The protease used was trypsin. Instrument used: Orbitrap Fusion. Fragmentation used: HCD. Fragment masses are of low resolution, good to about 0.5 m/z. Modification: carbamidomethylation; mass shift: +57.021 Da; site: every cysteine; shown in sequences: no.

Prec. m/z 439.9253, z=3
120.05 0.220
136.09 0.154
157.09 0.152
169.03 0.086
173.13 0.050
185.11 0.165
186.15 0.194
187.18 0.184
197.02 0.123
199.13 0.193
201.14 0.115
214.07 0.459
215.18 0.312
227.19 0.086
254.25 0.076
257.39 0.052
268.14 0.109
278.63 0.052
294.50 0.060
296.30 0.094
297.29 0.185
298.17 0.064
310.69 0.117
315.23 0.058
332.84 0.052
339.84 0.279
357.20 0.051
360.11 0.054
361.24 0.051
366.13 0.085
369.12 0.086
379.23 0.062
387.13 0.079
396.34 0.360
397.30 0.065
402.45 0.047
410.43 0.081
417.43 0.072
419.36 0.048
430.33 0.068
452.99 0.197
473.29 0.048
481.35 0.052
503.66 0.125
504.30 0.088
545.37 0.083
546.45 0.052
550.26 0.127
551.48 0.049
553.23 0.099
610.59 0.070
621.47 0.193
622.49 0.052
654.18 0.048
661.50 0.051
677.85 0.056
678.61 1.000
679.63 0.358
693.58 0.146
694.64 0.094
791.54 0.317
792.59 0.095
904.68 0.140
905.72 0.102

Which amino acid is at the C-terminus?
K (lysine).

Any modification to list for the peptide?
No reportable modification.

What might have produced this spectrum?
VNVTLLGGGFGRK, 99%

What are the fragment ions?
F immonium 120.05; a2 186.15; b2 214.07; y7³⁺ 227.19; y4²⁺ 254.25; b3-NH3 296.30; y7²⁺ 339.84; y11³⁺ or b8-H2O²⁺ 369.12; y8²⁺ 396.34; y9²⁺ 452.99; y10²⁺ 503.66; y11²⁺ 553.23; y6 621.47; y7 678.61; y7 M+1 679.63; y8 791.54; y8 M+1 792.59; y9 904.68; y9 M+1 905.72

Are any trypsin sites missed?
Cleavage was missed after R12, for a total of 1.

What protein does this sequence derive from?
Xanthine dehydrogenase family protein molybdopterin-binding subunit (KEC54_26000, A0AAX3WDQ1), residues 425 to 437; the same sequence is also encoded elsewhere (other genes: 2).

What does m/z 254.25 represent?
At m/z 254.25: y4²⁺, corresponding to the last 4 residues (FGRK), charge 2+.

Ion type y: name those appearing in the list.
y4, y6, y7, y8, y9, y10 and y11.